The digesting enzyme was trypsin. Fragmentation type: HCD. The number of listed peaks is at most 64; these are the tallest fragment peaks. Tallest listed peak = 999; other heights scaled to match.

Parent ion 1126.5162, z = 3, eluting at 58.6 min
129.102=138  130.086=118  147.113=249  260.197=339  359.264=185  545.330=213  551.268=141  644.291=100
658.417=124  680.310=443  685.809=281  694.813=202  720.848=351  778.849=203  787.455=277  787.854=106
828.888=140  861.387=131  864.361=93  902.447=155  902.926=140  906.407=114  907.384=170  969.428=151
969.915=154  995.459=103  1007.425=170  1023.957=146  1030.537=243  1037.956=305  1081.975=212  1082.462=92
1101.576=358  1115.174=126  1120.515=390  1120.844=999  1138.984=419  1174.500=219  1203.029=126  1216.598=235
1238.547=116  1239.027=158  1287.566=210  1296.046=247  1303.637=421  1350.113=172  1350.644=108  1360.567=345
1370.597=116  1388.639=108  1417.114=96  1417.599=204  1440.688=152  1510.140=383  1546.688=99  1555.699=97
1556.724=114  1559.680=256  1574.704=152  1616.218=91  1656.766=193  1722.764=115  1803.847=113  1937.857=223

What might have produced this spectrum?
RQHEEPESFFTWFTDHSDAGADELGEVIK [very strong]

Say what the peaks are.
129.102: y(1)-H2O; 130.086: y(1)-NH3; 147.113: y(1); 260.197: y(2); 359.264: y(3); 545.330: y(5); 551.268: b(4); 644.291: b(10) 2+; 658.417: y(6); 680.310: b(5); 685.809: b(11)-H2O 2+; 694.813: b(11) 2+; 720.848: y(14) 2+; 778.849: b(12)-H2O 2+; 787.455: y(7); 787.854: b(12) 2+; 828.888: y(16) 2+; 861.387: b(13) 2+; 906.407: b(7); 969.428: b(15) 2+; 995.459: y(18) 2+; 1030.537: y(10); 1037.956: b(16) 2+; 1101.576: y(11); 1120.515: precursor-H2O 3+; 1120.844: precursor-NH3 3+; 1138.984: b(18) 2+; 1174.500: b(19) 2+; 1203.029: b(20) 2+; 1216.598: y(12); 1238.547: b(21) 2+; 1287.566: b(10); 1296.046: b(22) 2+; 1303.637: y(13); 1360.567: b(23) 2+; 1370.597: b(11)-H2O; 1388.639: b(11); 1417.114: b(24) 2+; 1440.688: y(14); 1510.140: b(26) 2+; 1559.680: b(27) 2+; 1574.704: b(12); 1616.218: b(28) 2+; 1656.766: y(16); 1803.847: y(17); 1937.857: b(15)

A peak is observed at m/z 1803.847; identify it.
m/z 1803.847 is assigned as y(17), that is, the last 17 residues (FTDHSDAGADELGEVIK), charge 1+.

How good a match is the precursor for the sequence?
The theoretical m/z is 1126.5164, which gives an error of -0.1 ppm.

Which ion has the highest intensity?
The m/z 1120.844 peak is precursor-NH3 3+, meaning the whole peptide after loss of ammonia.

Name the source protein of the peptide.
Protein SET (SET, Q01105), residues 194 to 222.